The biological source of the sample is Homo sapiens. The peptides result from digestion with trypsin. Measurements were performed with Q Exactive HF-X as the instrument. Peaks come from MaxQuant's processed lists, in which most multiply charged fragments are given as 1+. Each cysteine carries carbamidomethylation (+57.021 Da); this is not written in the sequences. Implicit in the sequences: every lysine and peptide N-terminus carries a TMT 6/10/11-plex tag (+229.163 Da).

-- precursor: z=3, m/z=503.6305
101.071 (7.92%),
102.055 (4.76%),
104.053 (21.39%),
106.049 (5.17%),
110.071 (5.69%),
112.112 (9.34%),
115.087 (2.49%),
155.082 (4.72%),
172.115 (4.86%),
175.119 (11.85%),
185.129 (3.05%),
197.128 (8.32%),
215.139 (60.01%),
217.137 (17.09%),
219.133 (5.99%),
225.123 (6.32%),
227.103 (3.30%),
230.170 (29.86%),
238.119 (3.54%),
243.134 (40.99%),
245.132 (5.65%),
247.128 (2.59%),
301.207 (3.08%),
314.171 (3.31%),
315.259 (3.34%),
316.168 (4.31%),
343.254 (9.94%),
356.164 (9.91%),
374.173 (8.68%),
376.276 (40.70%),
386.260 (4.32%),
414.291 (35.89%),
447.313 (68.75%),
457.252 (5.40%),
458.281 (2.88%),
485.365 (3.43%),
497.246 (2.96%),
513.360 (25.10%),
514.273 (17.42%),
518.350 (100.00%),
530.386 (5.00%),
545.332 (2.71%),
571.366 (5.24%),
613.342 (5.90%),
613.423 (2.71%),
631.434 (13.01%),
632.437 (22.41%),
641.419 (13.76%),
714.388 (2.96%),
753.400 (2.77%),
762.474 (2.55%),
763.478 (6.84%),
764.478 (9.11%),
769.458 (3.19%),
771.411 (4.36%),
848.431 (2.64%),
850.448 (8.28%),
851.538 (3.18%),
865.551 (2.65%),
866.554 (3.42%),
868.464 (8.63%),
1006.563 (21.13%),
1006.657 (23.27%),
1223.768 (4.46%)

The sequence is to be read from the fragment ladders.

The 3+ precursor ion, m/z 503.6305, has neutral mass 1507.870 Da.

y fragments, read from the C-terminus, starting with one water and one proton (19.018):
y1 175.119: +156.101 = R
y ion 457.252: +282.133 = a stretch of undetermined residues
y ion 514.273: +57.021 = G
y ion 613.342: +99.069 = V
y ion 714.388: +101.046 = T
y ion 771.411: +57.023 = G
y ion 868.464: +97.053 = P
From the final y ion to the full peptide (MH+): 640.41 = a stretch of undetermined residues

b series, reading in from the N-terminus, initial value a proton (1.007):
b1 343.254: +342.247 = L/I with the terminal +229.16
b2 414.291: +71.037 = A
b3 513.360: +99.069 = V
b4 641.419: +128.059 = Q

That gives LAVQPGTVG[282.133 Da]R; these steps do not settle the rest. Mass does not tell L from I, so L stands for either.

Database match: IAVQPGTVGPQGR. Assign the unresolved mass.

Gap 282.133 -> PQG (282.133)
Total: 1507.867 Da calculated, 1507.870 Da from the precursor.

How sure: 0.99
Peak annotations:
imm Q: 101.071
y1: 175.119
cleaved tag: 230.170
a1: 315.259
b1: 343.254
b2: 414.291
y4: 457.252
a3: 485.365
y5-NH3: 497.246
b3: 513.360
y5: 514.273
y6: 613.342
a4: 613.423
b4: 641.419
y7: 714.388
y8-H2O: 753.400
y8: 771.411
y9-H2O: 850.448
y9: 868.464